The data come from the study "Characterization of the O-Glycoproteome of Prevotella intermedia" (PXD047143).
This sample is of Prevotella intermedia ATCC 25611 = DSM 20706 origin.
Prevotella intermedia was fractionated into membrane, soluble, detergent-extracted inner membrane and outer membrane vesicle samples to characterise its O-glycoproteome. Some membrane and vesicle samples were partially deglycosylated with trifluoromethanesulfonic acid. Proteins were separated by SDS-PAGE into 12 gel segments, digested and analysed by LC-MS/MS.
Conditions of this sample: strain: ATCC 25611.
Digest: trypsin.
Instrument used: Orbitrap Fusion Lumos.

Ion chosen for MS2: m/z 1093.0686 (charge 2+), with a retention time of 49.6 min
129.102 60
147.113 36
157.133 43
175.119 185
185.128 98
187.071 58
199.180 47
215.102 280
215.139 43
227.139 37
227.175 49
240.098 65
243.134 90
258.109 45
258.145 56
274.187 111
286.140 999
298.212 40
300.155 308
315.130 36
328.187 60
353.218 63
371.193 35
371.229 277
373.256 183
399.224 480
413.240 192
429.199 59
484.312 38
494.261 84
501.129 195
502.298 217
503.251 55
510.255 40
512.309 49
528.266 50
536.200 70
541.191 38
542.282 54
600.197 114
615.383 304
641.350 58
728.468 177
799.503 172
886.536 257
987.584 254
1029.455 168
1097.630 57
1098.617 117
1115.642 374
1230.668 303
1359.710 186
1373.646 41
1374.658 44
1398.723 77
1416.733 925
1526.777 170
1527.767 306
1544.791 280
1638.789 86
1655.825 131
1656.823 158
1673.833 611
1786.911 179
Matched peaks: internal AL-CO 157.13, y1 175.12, internal AL 185.13, internal DA 187.07, internal LI-CO 199.18, b2 215.10, internal IE-CO 215.14, internal LI 227.18, internal EQ-H2O 240.10, internal IE 243.13, internal EQ 258.11, a3 258.15, y2 274.19, b3 286.14, internal ALI 298.21, internal DAL 300.16, internal EQG 315.13, internal EVV 328.19, internal IEQ 371.19, a4 371.23, y3 373.26, b4 399.22, internal DALI 413.24, a5 484.31, y4 502.30, b5 512.31, y5 615.38, b6 641.35, y6 728.47, y7 799.50, y8 886.54, y9 987.58, y10-H2O 1097.63, y10-NH3 1098.62, y10 1115.64, y11 1230.67, y12 1359.71, y13-H2O 1398.72, y13 1416.73, y14-H2O 1526.78, y14-NH3 1527.77, y14 1544.79, y15-H2O 1655.83, y15-H2O isotope 1656.82, y15 1673.83, y16 1786.91
Shortlist:
1. VDALIEQGEDQTSAIIEVVR [confident]
Modified residues: none
Formula: C93H157N25O35
Calculated monoisotopic mass: 2184.1274 Da
Error: -2.2 ppm
Intensity explained: 88%
Backbone bonds with an ion: 18 of 19
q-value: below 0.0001
Measured neutral mass: 2184.123 Da